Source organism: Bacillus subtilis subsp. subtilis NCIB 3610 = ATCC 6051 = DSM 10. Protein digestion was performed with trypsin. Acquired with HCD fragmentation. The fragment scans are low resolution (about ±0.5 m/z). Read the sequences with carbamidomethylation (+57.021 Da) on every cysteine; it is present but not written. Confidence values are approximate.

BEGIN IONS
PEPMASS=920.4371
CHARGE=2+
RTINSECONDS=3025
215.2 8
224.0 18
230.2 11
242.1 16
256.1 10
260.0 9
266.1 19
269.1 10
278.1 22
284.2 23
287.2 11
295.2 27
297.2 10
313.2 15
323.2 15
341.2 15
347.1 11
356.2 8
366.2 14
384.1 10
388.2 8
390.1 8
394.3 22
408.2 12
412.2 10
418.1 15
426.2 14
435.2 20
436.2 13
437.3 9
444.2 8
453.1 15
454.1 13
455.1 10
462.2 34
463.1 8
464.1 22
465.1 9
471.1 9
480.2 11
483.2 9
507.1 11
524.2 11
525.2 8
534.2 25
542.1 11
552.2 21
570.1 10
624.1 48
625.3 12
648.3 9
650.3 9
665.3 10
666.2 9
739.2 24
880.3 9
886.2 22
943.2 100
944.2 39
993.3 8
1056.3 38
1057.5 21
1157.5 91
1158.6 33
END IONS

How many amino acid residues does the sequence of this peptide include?
The peptide is 18 residues long.

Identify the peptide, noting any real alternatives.
  SAAGPSVLTLGFDCGEMK 99%

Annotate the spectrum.
- y2-H2O, 260.0
- b4-H2O, 269.1
- y2, 278.1
- b5-H2O, 366.2
- b5, 384.1
- y3-NH3, 390.1
- b6-H2O, 453.1
- y4, 464.1
- y4 iso1, 465.1
- b6, 471.1
- a7, 542.1
- b7-H2O, 552.2
- b7, 570.1
- y5, 624.1
- b8-H2O, 665.3
- y6, 739.2
- y7, 886.2
- y8, 943.2
- y8 iso1, 944.2
- y9, 1056.3
- y9 iso1, 1057.5
- y10, 1157.5
- y10 iso1, 1158.6

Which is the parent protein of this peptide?
Antilisterial bacteriocin subtilosin biosynthesis protein AlbE (albE, Q8RKH3), residues 222 to 239 (not unique: other genes encoding it, 2).

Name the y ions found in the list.
y2, y4, y5, y6, y7, y8, y9 and y10.

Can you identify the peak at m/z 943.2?
The peak at m/z 943.2 comes from y8, that is, the last 8 residues (GFDCGEMK), charge 1+.